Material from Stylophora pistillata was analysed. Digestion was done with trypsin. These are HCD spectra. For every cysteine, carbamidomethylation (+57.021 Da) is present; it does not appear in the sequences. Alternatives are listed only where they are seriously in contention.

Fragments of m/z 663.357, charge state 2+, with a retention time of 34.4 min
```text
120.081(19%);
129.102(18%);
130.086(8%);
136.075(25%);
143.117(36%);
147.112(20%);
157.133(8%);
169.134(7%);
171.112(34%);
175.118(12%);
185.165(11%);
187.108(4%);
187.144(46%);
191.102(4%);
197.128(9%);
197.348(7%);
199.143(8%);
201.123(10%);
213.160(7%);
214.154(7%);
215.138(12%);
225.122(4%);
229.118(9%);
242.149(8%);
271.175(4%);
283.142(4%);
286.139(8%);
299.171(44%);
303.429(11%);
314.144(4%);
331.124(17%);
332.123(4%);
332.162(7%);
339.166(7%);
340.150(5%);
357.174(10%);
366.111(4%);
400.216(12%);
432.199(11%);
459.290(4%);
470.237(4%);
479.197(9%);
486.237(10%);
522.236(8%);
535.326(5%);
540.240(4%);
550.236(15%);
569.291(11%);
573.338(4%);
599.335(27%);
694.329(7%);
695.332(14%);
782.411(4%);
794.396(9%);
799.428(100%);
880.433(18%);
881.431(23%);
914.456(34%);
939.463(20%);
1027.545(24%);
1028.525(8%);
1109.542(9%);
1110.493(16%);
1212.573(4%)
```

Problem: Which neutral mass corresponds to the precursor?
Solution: Computed: 1324.699 Da. Method: (m/z − 1.00728) × 2.

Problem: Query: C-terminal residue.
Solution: The residue is lysine (K).

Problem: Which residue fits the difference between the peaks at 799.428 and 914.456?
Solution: Measured gap 115.028 versus residue mass 115.027: a match to aspartate (D).

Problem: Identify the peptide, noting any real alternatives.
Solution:
1. GLQLDPENAQLK | very strong

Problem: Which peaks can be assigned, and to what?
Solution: 129.102 y(1)-H2O | 130.086 y(1)-NH3 | 143.117 a(2) | 147.112 y(1) | 171.112 b(2) | 271.175 a(3) | 299.171 b(3) | 314.144 int. NAQ | 357.174 int. QLD | 400.216 y(7)++ | 459.290 y(4) | 540.240 int. PENAQ | 569.291 y(10)-H2O++ | 573.338 y(5) | 782.411 y(7)-NH3 | 799.428 y(7) | 914.456 y(8) | 1027.545 y(9)

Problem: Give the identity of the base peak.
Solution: Ion: y(7). m/z: 799.428. Corresponds to the last 7 residues (PENAQLK), charge 1+.

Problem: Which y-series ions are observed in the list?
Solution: y1, y4, y5, y7, y8 and y9.